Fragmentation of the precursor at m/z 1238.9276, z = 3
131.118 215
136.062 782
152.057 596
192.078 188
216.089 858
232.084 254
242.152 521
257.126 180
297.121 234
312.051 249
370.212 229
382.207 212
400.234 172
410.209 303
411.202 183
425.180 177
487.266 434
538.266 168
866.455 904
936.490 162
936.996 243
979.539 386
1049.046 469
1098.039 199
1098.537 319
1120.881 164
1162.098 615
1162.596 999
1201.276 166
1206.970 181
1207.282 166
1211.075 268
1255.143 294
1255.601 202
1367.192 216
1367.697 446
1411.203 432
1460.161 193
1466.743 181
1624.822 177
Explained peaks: none
Proposed peptide: not identified
Observed mass: 3713.761 Da

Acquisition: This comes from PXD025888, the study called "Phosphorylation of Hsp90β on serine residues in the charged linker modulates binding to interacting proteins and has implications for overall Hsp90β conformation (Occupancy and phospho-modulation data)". Organism: Homo sapiens. MS/MS acquired on Orbitrap Fusion.